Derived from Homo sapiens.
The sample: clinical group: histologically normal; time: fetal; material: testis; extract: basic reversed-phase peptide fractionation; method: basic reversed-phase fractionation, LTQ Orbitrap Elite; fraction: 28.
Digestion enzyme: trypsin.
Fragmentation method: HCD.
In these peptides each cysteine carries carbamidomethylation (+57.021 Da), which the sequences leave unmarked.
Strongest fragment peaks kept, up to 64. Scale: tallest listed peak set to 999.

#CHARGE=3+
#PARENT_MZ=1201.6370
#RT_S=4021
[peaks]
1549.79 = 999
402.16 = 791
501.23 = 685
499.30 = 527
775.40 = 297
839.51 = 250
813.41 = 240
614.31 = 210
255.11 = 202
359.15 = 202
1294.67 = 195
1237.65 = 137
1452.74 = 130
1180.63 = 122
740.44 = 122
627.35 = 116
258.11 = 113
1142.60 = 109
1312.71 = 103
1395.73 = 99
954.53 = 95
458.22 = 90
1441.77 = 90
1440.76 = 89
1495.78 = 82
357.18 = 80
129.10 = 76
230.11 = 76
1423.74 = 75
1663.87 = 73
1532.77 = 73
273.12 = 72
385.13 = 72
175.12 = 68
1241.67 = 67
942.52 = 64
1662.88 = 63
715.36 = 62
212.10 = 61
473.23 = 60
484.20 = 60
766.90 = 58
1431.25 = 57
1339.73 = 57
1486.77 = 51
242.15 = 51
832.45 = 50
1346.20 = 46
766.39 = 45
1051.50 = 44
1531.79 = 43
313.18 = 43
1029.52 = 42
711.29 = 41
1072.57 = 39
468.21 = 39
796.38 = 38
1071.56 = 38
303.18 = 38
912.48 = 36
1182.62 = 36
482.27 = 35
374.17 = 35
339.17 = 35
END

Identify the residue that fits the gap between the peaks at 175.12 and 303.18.
That is a gap of 128.06, so it matches glutamine (Q) (residue mass 128.06).

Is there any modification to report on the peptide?
Yes, the peptide is modified: carbamylation on the N-terminus.

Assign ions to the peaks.
ion	m/z
y1 +R	175.12
y2 +Q	303.18
y4 +PV	499.30
y5 +Q	627.35
y6 +L	740.44
y7 +V	839.51
y8 +D	954.53
y10 +PE	1180.63
y11 +G	1237.65
y12 +G	1294.67
y13 +T	1395.73
y14 +G	1452.74
y15 +P	1549.79
y15²⁺	775.40
y16 +L	1662.88
y25²⁺	1346.20
y27²⁺ +AV	1431.25
b2 +[Carbamyl]-TQ	273.12
b3 +E	402.16
b4 +V	501.23
b5 +L	614.31
b7 +QA	813.41
b8 +V	912.48
b12	1339.73
y4-NH3	482.27
y15-H2O	1531.79
y15-NH3	1532.77
y15-H2O²⁺	766.39
y28-NH3²⁺	1486.77
b2-H2O	255.11
b3-NH3	385.13
b4-NH3	484.20
b7-NH3	796.38
a3	374.17
a4	473.23
GGP internal	212.10
QE-CO internal	230.11
LQ internal	242.15
QE internal	258.11
LQA internal	313.18
QEV-H2O internal	339.17
QEV internal	357.18
ESQL internal	458.22
y15-H2O²⁺+i	766.90
y16+i	1663.87

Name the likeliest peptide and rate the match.
[Carbamyl]-TQEVLQAVAEKVKEESQLPGTGGPEDVLQPVQR [probable, 90%]

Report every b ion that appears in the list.
b2, b3, b4, b5, b7, b8 and b12.

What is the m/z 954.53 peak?
mz=954.53; ion=y8; description=the last 8 residues (DVLQPVQR), charge 1+

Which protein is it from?
A-kinase anchor protein 12 (AKAP12, Q02952), residues 1039 to 1071.

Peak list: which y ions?
y1, y2, y4, y5, y6, y7, y8, y10, y11, y12, y13, y14, y15, y16, y25 and y27.